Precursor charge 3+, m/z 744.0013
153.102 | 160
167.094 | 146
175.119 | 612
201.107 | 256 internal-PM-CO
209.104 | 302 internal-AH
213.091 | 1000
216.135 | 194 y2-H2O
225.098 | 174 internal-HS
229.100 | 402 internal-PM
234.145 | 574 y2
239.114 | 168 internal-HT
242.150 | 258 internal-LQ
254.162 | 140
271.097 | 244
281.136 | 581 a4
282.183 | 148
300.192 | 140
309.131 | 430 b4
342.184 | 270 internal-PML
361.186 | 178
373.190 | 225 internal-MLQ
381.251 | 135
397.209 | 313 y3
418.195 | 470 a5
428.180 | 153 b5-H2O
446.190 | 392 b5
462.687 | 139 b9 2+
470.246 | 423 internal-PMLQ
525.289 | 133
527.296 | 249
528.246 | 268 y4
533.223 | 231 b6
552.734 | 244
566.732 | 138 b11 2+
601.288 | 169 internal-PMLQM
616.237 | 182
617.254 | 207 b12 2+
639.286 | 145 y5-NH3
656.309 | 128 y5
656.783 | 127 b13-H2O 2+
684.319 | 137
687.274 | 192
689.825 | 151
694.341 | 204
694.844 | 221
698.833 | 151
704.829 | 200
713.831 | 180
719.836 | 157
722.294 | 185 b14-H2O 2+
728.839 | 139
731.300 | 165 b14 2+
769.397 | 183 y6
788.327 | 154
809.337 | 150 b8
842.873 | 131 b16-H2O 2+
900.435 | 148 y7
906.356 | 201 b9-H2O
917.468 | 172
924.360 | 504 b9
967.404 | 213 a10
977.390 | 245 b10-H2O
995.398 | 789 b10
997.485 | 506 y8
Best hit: GGGHHSFEDAHTPMLQMYSK (secure)
Chemical formula: C96H140N28O30S2; Precursor error: +4.0 ppm; Matched intensity: 65%; Bonds covered: 14 of 19; From protein: Fatty acid synthase subunit beta (FAS1, P07149); Protein positions: 737-756; Protein's organism: Saccharomyces cerevisiae; Observed mass: 2228.982 Da

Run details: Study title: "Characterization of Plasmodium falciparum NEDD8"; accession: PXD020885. The sample comes from Saccharomyces cerevisiae. The sample: strain: BY4741; material: anti-HA immunoprecipitate of cell lysate; genotype: rub1 deletion expressing HA-tagged P. falciparum NEDD8; treatment: anti-HA immunoprecipitation; medium: YPD; extract: in-gel tryptic digest. Proteolysis: trypsin. Fragmentation: HCD; instrument: Q Exactive HF.